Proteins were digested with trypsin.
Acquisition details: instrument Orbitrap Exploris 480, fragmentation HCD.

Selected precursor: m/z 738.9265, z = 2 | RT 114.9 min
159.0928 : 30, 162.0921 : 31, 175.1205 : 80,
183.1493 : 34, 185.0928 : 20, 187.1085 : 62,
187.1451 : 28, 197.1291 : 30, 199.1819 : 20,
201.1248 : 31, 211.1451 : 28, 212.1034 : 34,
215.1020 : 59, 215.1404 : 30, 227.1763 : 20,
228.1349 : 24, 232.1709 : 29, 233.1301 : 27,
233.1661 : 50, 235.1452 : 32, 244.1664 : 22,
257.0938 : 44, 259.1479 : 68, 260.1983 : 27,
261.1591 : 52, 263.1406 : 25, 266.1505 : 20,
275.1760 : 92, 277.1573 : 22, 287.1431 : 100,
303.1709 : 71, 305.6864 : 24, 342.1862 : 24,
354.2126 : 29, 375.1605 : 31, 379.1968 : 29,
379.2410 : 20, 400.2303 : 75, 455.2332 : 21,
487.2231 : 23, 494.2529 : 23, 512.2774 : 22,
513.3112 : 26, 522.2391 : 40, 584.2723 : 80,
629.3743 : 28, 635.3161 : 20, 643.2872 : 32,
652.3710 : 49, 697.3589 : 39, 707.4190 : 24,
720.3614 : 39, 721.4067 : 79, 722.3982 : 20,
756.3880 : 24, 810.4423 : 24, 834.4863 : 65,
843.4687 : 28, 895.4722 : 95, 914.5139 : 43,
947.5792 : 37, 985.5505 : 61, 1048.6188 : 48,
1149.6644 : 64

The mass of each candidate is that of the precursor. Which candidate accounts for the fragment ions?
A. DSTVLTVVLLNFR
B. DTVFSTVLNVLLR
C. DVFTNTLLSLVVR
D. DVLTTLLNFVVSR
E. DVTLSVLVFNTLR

DVLTTLLNFVVSR, listed as D. Series b and y, matched ions: 1 for A, 1 for B, 2 for C, 7 for D and 3 for E.

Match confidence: confident, 99%
Peak labels: y1+ = 175.1205, a2+ = 187.1085, b2+ = 215.1020, b5-H2O+ = 512.2774, y6+ = 721.4067, y7+ = 834.4863, y8+ = 947.5792, y9+ = 1048.6188, y10+ = 1149.6644